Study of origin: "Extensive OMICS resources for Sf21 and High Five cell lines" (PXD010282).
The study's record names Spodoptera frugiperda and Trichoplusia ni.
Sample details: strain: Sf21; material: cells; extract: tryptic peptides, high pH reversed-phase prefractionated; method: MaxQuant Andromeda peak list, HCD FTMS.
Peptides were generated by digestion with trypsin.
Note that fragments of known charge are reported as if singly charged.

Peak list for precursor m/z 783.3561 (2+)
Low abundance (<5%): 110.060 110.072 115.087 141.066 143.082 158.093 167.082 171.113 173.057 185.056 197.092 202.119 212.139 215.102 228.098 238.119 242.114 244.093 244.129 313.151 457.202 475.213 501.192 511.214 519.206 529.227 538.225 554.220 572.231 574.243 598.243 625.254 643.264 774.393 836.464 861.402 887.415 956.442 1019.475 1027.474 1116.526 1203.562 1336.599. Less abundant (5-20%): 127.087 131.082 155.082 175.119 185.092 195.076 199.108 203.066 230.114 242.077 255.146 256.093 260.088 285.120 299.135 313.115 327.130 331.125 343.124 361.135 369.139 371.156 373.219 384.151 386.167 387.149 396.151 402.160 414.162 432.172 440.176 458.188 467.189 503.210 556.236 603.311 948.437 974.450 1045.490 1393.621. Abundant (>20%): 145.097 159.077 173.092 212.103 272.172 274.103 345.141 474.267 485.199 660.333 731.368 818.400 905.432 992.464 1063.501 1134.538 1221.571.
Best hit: ATGDSAASSSAGETTPR
Estimated probability: 99%
Competing matches: none
PTMs: none
Chemical formula: C60H100N20O29
Calculated monoisotopic mass: 1564.6965 Da
Precursor mass error: +0.7 ppm
Source protein: Zinc finger and SCAN domain-containing protein 30 isoform X30 (LOC118281165, A0A9R0E012)
Order not fixed by the main ion series: A1-T2
Fragment ions: 115.087 [AA-CO internal], 131.082 [TG-CO internal], 141.066 [TG-H2O internal], 143.082 [AA internal], 145.097 [a2], 155.082 [b2-H2O], 158.093 [y1-NH3], 159.077 [TG internal], 171.113 [TP-CO internal], 173.057 [GD internal], 173.092 [b2], 175.119 [y1], 185.056 [DS-H2O internal], 199.108 [TP internal], 202.119 [a3], 203.066 [DS internal], 212.103 [b3-H2O], 230.114 [b3], 242.077 [GDS-H2O internal], 255.146 [y2-NH3], 256.093 [TGD-H2O internal], 260.088 [GDS internal], 272.172 [y2], 274.103 [TGD internal], 327.130 [b4-H2O], 331.125 [GDSA internal], 345.141 [b4], 361.135 [TGDS internal], 373.219 [y3], 414.162 [b5-H2O], 432.172 [b5], 474.267 [y4], 475.213 [a6], 485.199 [b6-H2O], 503.210 [b6], 556.236 [b7-H2O], 574.243 [b7], 603.311 [y5], 643.264 [b8-H2O], 660.333 [y6], 731.368 [y7], 818.400 [y8], 887.415 [y9-H2O], 905.432 [y9], 974.450 [y10-H2O], 992.464 [y10], 1045.490 [y11-H2O], 1063.501 [y11], 1116.526 [y12-H2O], 1134.538 [y12], 1203.562 [y13-H2O], 1221.571 [y13], 1336.599 [y14], 1393.621 [y15]